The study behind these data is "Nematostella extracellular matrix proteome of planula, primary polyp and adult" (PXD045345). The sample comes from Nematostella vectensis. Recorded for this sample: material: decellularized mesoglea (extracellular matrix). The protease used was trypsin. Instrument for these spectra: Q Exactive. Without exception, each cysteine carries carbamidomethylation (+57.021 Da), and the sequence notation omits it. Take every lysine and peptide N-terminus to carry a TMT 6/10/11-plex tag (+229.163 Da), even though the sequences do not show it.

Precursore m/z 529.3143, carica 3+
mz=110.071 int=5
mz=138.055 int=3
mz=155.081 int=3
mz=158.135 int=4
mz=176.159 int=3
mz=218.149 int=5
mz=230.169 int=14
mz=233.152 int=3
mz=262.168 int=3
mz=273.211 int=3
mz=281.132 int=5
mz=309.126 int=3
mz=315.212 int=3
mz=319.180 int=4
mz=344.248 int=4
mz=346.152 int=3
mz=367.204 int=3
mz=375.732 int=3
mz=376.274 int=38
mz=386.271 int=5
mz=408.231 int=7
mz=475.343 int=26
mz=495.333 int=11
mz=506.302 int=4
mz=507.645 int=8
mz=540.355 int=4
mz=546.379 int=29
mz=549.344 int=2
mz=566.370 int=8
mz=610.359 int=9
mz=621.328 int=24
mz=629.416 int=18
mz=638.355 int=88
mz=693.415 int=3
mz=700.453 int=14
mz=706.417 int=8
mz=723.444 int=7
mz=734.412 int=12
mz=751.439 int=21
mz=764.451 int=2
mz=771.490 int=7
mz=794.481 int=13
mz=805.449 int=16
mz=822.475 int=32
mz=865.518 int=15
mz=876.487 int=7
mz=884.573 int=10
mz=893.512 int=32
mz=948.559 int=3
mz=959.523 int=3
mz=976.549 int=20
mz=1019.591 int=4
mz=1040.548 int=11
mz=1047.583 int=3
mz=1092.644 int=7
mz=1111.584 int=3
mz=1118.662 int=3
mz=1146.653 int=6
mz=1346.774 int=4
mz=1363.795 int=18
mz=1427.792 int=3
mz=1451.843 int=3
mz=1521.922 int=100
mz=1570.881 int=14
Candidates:
1. RHDLAAM(ox)AVK	0.99
Modified residues: oxidation on M7
Chemical formula: C63[13C]8H122N18[15N]2O18S
Monoisotopic mass: 1584.9176 Da
Backbone bonds with an ion: 9 of 9
Protein match: Uncharacterized protein (NEMVEDRAFT_v1g207973, A7S7G4)
Taxon: Nematostella vectensis
Fragment ions:
376.274,y1
475.343,y2
546.379,y3
693.415,y4
764.451,y5
386.271,b1
262.168,b2++
638.355,b3
751.439,b4
822.475,b5
893.512,b6
1040.548,b7
1111.584,b8
629.416,y4-CH4SO
700.453,y5-CH4SO
771.490,y6-CH4SO
884.573,y7-CH4SO
506.302,b2-NH3
621.328,b3-NH3
734.412,b4-NH3
805.449,b5-NH3
876.487,b6-NH3
976.549,b7-CH4SO
1047.583,b8-CH4SO
1146.653,b9-CH4SO
495.333,a2
610.359,a3
723.444,a4
794.481,a5
865.518,a6
110.071,immonium H
230.169,intact tag